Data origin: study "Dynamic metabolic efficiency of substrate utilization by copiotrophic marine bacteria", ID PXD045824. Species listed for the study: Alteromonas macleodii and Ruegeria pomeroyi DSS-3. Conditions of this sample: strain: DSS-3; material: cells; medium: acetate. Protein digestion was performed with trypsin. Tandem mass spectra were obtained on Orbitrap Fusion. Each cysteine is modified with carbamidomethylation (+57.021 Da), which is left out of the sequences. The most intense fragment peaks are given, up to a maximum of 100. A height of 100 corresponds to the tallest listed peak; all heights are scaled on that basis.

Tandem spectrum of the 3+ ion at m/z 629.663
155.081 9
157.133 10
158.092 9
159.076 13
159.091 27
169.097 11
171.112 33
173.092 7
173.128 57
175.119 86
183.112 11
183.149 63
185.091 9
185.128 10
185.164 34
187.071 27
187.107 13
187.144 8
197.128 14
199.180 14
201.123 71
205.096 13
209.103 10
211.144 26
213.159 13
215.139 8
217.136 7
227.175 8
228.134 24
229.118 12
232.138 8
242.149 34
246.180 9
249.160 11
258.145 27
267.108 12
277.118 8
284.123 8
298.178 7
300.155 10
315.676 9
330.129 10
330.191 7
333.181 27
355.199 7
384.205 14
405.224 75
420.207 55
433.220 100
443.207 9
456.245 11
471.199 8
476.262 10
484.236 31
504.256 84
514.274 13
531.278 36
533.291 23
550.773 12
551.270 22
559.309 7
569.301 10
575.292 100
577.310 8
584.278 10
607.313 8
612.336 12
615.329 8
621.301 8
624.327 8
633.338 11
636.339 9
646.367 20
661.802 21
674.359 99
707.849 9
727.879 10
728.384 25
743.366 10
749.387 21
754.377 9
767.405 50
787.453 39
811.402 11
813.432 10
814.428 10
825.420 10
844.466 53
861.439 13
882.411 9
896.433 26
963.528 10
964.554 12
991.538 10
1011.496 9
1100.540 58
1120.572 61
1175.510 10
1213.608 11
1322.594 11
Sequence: [Gln->pyro-Glu]-QALHAAVLGFEHPLSGEK 99%
Elemental formula: C86H131N23O25
Theoretical neutral mass: 1885.9686 Da
Backbone bonds with an ion: 13 of 17
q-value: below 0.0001
Protein match: Pseudouridine synthase (rluD, Q5LTK6)
Position in protein: 304-321
Observed mass: 1885.967 Da
Marked peaks: {"155.081": "a2", "157.133": "AL-CO internal", "159.076": "GE-CO internal", "171.112": "AV internal", "173.128": "LS-CO internal", "183.112": "LS-H2O internal", "183.149": "PL-CO internal", "185.128": "AL internal", "185.164": "VL-CO internal", "187.071": "GE internal", "201.123": "LS internal", "205.096": "GF internal", "209.103": "HA internal", "211.144": "PL internal", "213.159": "VL internal", "242.149": "AAV internal", "258.145": "y2-H2O", "267.108": "EH internal", "277.118": "FE internal", "298.178": "PLS internal", "315.676": "y6++", "333.181": "y3", "355.199": "PLSG internal", "384.205": "y7++", "405.224": "a4", "420.207": "y4", "433.220": "b4", "471.199": "GFEH internal", "476.262": "a5", "484.236": "PLSGE internal", "504.256": "b5", "531.278": "y15+++", "533.291": "y5", "550.773": "y10++", "575.292": "b6", "607.313": "y11++", "612.336": "y6-H2O", "646.367": "a7", "674.359": "b7", "727.879": "y14++", "749.387": "y7-H2O", "767.405": "y7", "787.453": "b8", "844.466": "b9", "896.433": "y8", "991.538": "b10", "1100.540": "y10", "1120.572": "b11", "1213.608": "y11"}